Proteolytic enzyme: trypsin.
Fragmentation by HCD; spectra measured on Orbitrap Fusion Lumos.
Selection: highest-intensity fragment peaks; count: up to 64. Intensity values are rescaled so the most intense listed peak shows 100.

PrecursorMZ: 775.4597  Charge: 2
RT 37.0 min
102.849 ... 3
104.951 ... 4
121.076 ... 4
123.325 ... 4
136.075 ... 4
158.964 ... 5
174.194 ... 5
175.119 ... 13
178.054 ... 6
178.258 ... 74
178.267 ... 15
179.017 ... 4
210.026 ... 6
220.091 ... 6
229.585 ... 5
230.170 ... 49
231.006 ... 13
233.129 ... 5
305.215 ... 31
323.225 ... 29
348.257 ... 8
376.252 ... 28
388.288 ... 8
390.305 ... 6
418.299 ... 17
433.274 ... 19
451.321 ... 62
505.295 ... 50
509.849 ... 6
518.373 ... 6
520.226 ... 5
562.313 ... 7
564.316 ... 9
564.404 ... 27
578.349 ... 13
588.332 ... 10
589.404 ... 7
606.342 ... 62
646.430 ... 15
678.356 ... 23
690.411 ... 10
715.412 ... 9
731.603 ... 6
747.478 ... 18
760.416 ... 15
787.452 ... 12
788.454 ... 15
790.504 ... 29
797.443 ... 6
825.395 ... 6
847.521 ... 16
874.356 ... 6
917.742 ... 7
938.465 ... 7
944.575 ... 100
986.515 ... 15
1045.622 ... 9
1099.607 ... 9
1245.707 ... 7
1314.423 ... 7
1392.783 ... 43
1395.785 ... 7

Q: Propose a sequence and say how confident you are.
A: [+304.2071]-AETPGPQ[+0.9840]IK[+304.2071]
Assignment confidence: confident
Runners-up: -

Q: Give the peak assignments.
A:
305.22	cleaved tag
348.26	a1
376.25	b1
451.32	y1
505.30	b2
564.40	y2
578.35	a3
588.33	b3-H2O
606.34	b3
760.42	b5
790.50	y4
847.52	y5
944.58	y6
986.52	b7
1045.62	y7